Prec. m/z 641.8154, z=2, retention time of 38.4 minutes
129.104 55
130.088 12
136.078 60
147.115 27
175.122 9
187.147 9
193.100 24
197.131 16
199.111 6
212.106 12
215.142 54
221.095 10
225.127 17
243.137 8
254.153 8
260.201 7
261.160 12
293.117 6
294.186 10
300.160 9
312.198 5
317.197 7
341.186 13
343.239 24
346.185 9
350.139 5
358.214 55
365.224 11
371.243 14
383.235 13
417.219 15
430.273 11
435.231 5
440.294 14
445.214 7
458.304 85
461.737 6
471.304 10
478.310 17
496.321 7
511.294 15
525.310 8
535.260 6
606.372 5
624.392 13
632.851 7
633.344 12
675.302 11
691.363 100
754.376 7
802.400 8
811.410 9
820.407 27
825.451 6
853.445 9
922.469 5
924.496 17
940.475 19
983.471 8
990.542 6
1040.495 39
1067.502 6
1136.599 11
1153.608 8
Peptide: ELGYEPNYAAR [99%]
Mods: none
Chemical formula: C57H83N15O19
Theoretical neutral mass: 1281.5990 Da
Mass error: +13.5 ppm
Matched intensity: 34%
Cleavages seen: 6 of 10
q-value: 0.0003
Source protein: LacI family transcriptional regulator (BTBSAS_20211, A0A1D2KQB7)
Species: Brochothrix thermosphacta
Observed mass: 1281.616 Da
Order not shown by the fragments: E1-L2, P6-Y8
Peak assignments:
* 136.078 = immonium Y
* 175.122 = y1
* 215.142 = a2
* 225.127 = b2-H2O
* 243.137 = b2
* 300.160 = b3
* 317.197 = y3
* 346.185 = y6^2
* 350.139 = int GYE
* 445.214 = b4-H2O
* 691.363 = y6
* 802.400 = y7-H2O
* 820.407 = y7
* 983.471 = y8
* 1040.495 = y9
Probably mixed in: KYQDYILPNK (2+), giving y1 147.115, y2 261.160, y3 358.214, b4 535.260, b6 811.410, b7 924.496, y8 990.542, y9 1153.608

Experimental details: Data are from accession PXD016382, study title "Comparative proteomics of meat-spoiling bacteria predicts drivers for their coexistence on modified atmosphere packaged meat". The sample: material: bacterial cells; medium: meat simulation medium; time: exponential growth phase. The protease used was trypsin. Fragmentation was carried out by HCD, with Q Exactive HF-X as the instrument.